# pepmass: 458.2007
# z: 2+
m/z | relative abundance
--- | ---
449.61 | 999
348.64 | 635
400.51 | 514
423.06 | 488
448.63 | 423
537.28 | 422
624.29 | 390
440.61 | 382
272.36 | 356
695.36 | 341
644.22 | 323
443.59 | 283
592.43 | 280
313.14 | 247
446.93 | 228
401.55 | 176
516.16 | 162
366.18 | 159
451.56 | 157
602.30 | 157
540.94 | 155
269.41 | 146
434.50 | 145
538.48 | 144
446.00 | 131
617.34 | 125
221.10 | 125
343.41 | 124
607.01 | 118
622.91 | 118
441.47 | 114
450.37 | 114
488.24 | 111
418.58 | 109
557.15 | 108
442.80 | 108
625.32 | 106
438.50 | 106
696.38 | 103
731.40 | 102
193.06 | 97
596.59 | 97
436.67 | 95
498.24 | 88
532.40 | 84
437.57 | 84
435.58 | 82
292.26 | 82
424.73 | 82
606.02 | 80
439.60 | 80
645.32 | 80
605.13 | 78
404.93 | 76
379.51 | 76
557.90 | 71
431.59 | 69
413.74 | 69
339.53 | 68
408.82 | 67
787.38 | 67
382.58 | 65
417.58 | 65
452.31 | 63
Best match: AC[Methylthio]ASHQPR
Est. probability: 99%
Formula: C35H58N14O11S2
Calculated mass: 914.3851 Da
Precursor mass error: +1.9 ppm
Share of listed intensity explained: 43%
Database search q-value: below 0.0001
Taxon: Bemisia tabaci
Peaks accounted for:
| m/z | ion |
|---|---|
| 193.06 | a2 |
| 221.10 | b2 |
| 272.36 | y2 |
| 348.64 | y6++ |
| 413.74 | y7-H2O++ |
| 423.06 | y7++ |
| 449.61 | parent-H2O++ |
| 498.24 | b5-H2O |
| 516.16 | b5 |
| 537.28 | y4 |
| 538.48 | y4 isotope |
| 624.29 | y5 |
| 625.32 | y5 isotope |
| 644.22 | b6 |
| 645.32 | b6 isotope |
| 695.36 | y6 |
| 696.38 | y6 isotope |

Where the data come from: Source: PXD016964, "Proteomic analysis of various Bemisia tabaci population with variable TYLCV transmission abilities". The sample derives from Bemisia tabaci. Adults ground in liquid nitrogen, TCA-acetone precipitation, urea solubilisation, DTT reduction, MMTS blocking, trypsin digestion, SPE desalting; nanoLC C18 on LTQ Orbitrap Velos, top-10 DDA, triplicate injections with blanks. Digestion was done with trypsin. MS used: LTQ Orbitrap Velos. MS2 resolution: low (0.5 m/z tolerance).